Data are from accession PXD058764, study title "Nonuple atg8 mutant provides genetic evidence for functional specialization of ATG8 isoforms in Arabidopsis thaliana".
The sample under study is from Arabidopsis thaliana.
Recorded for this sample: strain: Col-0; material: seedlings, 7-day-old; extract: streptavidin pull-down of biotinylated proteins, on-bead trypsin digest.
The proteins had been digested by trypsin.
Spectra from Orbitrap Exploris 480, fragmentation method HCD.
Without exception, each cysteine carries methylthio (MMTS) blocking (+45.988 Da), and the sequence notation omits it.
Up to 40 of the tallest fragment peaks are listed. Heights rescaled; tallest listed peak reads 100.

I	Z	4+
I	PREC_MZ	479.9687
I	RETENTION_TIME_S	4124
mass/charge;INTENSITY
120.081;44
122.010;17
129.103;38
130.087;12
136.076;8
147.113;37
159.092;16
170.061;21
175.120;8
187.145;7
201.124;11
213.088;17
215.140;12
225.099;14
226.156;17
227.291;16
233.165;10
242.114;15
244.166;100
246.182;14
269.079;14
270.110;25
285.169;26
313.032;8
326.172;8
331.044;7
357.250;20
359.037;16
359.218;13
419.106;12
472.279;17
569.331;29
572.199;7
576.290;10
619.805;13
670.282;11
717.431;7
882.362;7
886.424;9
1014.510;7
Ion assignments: [(147.113, "y1 +K"), (244.166, "y2 +P"), (357.250, "y3 +L"), (472.279, "y4 +D"), (569.331, "y5 +P"), (285.169, "y5 2+"), (886.424, "y8 +DDS"), (1014.510, "y9 +K"), (576.290, "y10 2+ +H"), (619.805, "y11 2+ +S"), (270.110, "b2 +[Delta:H(2)C(2)]-NE"), (419.106, "b3 +C"), (129.103, "y1-H2O"), (130.087, "y1-NH3"), (226.156, "y2-H2O"), (242.114, "a2"), (201.124, "int LS"), (213.088, "int PD"), (225.099, "int SH"), (326.172, "int PDL"), (120.081, "imm. F")]
Suggested sequence: [Delta:H(2)C(2)]-NECFLSHKDDSPDLPK
Estimated confidence: probable
Theoretical neutral mass: 1915.8444 Da; Precursor error: +0.7 ppm; Matched intensity: 69%; Backbone bonds with an ion: 11 of 15; Protein's organism: Bos taurus; Residues the ladder does not order: N1-E2, F4-L5, D9-S11